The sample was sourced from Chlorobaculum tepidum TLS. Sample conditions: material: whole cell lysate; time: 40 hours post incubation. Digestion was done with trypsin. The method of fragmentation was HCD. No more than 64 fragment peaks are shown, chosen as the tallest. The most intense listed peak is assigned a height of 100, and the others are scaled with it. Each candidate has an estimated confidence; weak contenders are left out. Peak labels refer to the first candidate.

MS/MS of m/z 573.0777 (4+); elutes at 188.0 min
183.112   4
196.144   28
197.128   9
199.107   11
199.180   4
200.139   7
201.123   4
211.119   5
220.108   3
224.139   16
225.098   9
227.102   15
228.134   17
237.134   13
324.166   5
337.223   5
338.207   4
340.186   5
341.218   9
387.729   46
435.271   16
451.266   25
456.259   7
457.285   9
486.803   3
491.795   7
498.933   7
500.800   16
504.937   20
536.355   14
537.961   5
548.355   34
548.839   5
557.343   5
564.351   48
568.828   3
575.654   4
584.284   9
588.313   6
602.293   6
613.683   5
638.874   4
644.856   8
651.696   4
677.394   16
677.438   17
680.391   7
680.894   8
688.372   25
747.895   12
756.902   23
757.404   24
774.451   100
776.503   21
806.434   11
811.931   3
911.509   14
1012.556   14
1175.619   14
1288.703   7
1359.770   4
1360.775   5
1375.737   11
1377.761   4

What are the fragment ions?
183.112 internal SL-H2O, 197.128 a(2), 199.107 internal PE-CO, 200.139 internal LN-CO, 201.123 internal SL, 225.098 internal HS, 227.102 internal PE, 228.134 internal LN, 237.134 internal VH, 324.166 internal VHS, 338.207 b(3), 340.186 internal PEI, 341.218 internal LLN, 387.729 y(6)++, 435.271 y(3), 456.259 y(7)++, 504.937 y(12)+++, 537.961 y(13)+++, 548.355 y(4), 575.654 y(14)+++, 588.313 y(9)++, 644.856 y(10)++, 677.394 y(5), 688.372 y(11)++, 747.895 y(12)-H2O++, 756.902 y(12)++, 757.404 y(12)++ iso1, 774.451 y(6), 806.434 y(13)++, 911.509 y(7), 1012.556 y(8), 1175.619 y(9), 1288.703 y(10), 1375.737 y(11)

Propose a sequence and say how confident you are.
[-17.0265]-QLLNLIVHSLYTHPEIFLR
Confidence: 0.90

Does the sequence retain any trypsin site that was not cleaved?
None present.

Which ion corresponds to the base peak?
It is y(6) at m/z 774.451: the last 6 residues (PEIFLR), charge 1+.

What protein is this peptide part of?
Chaperone protein HtpG (htpG, Q8KE61), residues 20 to 38.